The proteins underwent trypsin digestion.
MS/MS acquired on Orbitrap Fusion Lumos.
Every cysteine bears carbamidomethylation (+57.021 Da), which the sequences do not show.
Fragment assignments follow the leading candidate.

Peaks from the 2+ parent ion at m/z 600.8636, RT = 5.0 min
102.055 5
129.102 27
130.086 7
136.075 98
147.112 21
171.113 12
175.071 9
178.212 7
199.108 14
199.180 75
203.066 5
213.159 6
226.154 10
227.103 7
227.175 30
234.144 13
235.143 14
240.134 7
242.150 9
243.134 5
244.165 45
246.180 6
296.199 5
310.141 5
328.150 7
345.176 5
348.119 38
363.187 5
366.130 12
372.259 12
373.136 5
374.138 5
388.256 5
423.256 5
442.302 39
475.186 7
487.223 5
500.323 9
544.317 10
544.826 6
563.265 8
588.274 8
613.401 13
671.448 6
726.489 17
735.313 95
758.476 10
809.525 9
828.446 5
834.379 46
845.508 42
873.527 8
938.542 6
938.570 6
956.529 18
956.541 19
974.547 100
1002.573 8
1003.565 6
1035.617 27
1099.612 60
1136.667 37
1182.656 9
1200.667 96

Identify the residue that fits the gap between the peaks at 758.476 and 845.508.
Gap 87.032: serine (S), residue mass 87.032.

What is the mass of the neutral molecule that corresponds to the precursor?
The value is 1199.713 Da, the product of (m/z − 1.00728) and 2.

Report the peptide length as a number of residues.
It contains 11 residues.

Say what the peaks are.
[(102.055, "immonium E"), (129.102, "y1-H2O"), (130.086, "y1-NH3"), (147.112, "y1"), (199.180, "a2"), (227.175, "b2"), (246.180, "y2"), (296.199, "PVV internal"), (423.256, "y8++"), (442.302, "y4"), (544.317, "y10++"), (671.448, "y6"), (758.476, "y7"), (845.508, "y8"), (956.541, "y9-H2O"), (974.547, "y9")]

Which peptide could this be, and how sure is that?
LIESSTKPVVK (firm)
Likely co-fragmented peptide: TPEM[+15.9949]IIQKPK [z=2] - b2 199.108, y2 244.165, b3 328.150, y3 372.259, b4 475.186, y5 613.401, y6 726.489, y9 1099.612